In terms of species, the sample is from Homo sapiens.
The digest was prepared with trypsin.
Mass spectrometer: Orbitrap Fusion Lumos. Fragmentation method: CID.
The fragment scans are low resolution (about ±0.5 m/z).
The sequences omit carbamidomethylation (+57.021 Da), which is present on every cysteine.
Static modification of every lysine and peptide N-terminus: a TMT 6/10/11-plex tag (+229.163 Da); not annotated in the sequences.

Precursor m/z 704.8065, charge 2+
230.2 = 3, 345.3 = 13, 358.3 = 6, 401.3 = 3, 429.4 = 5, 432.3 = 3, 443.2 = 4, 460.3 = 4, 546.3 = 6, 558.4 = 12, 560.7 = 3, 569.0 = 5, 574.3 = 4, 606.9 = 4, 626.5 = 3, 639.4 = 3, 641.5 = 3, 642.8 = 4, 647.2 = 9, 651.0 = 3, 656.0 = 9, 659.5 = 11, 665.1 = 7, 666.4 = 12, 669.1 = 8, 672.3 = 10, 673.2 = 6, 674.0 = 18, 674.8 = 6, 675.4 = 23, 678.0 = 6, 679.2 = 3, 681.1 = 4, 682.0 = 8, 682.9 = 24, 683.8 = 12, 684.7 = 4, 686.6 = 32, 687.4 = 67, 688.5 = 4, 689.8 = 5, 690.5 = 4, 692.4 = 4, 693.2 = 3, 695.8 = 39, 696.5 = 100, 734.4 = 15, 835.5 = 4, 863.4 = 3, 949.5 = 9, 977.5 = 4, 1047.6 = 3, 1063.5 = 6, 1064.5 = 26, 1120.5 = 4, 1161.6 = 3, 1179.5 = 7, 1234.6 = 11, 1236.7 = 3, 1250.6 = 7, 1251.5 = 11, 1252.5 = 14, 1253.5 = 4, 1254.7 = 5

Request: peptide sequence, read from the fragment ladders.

In neutral form, the 2+ precursor at m/z 704.8065 has a mass of 1407.598 Da.

y series, C-terminal residue first, counted from water plus a proton (19.018):
y 460.3: +441.3 = a gap of unknown composition
y 574.3: +114.0 = N
y 734.4: +160.1 = C(+57.02)
y 863.4: +129.0 = E
y 977.5: +114.1 = N
y 1064.5: +87.0 = S
Difference between MH+ and the last y ion: 344.1 = D with the terminal +229.16

b-ion series, N-terminus onward, starting at 1.007 (a proton):
b1 345.3: +344.3 = D with the terminal +229.16
b2 432.3: +87.0 = S
b3 546.3: +114.0 = N
b4 675.4: +129.1 = E
b5 835.5: +160.1 = C(+57.02)
b6 949.5: +114.0 = N
b7 1063.5: +114.0 = N
b8 1120.5: +57.0 = G
b9 1234.6: +114.1 = N
Subtract the last b ion from the whole peptide (MH+, less water): 156.0 = R

It matches DSNECNNGNR, which is 1407.600 Da by calculation.

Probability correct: 99%
Peaks accounted for:
345.3 b(1)
432.3 b(2)
460.3 y(4)
546.3 b(3)
574.3 y(5)
675.4 b(4)
695.8 parent-18(2+)
734.4 y(6)
835.5 b(5)
863.4 y(7)
949.5 b(6)
977.5 y(8)
1063.5 b(7)
1064.5 y(9)
1120.5 b(8)
1234.6 b(9)